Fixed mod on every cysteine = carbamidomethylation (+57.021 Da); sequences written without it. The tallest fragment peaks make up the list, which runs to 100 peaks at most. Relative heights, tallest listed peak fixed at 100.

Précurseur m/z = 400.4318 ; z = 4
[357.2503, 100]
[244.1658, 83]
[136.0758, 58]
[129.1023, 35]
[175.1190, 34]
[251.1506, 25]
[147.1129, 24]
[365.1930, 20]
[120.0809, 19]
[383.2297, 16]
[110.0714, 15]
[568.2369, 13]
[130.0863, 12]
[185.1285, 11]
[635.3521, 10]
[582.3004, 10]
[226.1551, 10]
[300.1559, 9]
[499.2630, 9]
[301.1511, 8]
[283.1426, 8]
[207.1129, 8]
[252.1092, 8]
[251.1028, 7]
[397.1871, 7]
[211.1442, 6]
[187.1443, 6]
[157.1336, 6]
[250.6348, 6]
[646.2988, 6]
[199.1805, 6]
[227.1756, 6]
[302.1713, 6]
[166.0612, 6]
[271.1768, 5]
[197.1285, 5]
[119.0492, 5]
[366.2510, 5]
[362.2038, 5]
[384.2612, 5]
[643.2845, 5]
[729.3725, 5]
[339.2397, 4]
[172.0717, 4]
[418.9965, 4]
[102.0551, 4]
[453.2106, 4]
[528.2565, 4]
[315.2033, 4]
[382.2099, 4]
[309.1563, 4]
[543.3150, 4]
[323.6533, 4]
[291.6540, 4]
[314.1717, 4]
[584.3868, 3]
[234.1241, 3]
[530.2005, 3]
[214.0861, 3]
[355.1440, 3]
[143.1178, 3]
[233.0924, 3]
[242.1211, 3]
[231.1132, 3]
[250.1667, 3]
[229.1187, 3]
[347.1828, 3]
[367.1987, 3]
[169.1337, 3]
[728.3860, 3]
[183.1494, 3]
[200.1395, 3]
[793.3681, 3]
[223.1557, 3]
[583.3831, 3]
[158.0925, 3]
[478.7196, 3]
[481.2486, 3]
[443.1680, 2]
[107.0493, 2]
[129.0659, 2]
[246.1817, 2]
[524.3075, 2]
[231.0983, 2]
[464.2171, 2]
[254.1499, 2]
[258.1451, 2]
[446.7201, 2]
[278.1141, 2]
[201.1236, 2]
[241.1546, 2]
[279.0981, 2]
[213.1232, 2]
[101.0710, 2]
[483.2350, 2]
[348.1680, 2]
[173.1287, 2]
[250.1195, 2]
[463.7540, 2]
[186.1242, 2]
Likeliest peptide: LHNYDYFM(+15.99)HNTK (confidence 0.99)
Formula: C72H99N19O21S; Calculated mass: 1597.6984 Da; Error: -0.2 ppm; Share of listed intensity explained: 35%
Labelled peaks: y1 at 147.11, y3 at 362.20, y4 at 499.26, y5 at 646.30, y5++ at 323.65, y6 at 793.37, y6++ at 397.19, y7++ at 478.72, b2 at 251.15, b3 at 365.19, b4 at 528.26, b5 at 643.28, y1-H2O at 129.10, y1-NH3 at 130.09, y4-H2O at 481.25, y5-CH4SO at 582.30, y5-CH4SO++ at 291.65, y6-CH4SO at 729.37, y7-CH4SO++ at 446.72, b3-H2O at 347.18, b3-NH3 at 348.17, a2 at 223.16, internal HNYD at 530.20, H immonium at 110.07, F immonium at 120.08, Y immonium at 136.08

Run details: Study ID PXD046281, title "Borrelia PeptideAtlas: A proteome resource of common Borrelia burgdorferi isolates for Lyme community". Sample origin: Borreliella burgdorferi. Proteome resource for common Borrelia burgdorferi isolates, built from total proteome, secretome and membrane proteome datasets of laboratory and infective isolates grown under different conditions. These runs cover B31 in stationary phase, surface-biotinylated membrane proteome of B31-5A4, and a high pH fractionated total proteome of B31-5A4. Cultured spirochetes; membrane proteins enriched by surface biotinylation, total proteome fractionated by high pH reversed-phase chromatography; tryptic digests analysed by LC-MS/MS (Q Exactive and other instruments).